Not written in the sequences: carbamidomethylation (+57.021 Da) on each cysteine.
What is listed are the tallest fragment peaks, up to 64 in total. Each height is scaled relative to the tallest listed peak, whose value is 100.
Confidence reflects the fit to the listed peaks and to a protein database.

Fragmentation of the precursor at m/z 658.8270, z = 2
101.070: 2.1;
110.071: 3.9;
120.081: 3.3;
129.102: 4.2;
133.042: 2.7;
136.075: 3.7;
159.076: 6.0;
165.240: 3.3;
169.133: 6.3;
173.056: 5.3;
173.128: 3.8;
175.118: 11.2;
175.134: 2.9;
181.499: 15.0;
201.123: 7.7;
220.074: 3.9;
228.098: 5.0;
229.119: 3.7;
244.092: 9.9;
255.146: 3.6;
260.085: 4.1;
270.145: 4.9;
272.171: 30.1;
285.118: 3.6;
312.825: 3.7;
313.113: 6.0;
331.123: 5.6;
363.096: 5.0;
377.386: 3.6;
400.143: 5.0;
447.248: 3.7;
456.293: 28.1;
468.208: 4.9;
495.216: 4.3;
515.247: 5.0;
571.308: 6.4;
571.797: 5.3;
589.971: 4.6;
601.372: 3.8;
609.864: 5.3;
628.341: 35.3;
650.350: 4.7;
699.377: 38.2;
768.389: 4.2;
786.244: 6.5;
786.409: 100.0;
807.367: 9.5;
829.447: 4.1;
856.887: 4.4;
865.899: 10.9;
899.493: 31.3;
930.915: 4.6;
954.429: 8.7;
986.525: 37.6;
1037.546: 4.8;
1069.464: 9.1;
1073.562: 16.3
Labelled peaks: 159.076 is int AS, 173.056 is b2, 173.128 is int SL-CO, 175.118 is y1, 201.123 is int SL, 244.092 is b3, 255.146 is y2-NH3, 272.171 is y2, 313.113 is b4-H2O, 331.123 is b4, 400.143 is b5-H2O, 456.293 is y4, 628.341 is y6, 699.377 is y7, 786.409 is y8, 899.493 is y9, 986.525 is y10, 1073.562 is y11
ID: GDASSLSAGDAIPR [0.99]
Mods: none
Theoretical neutral mass: 1315.6368 Da
Matched intensity: 66%
Cleavages seen: 10 of 13
Protein's organism: Toxoplasma gondii
Measured neutral mass: 1315.639 Da

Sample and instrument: Organism of origin: Toxoplasma gondii ME49. Recorded for this sample: strain: ME49; extract: in-gel tryptic digest. Proteolysis was carried out with trypsin. Note that the instrument was Orbitrap Eclipse.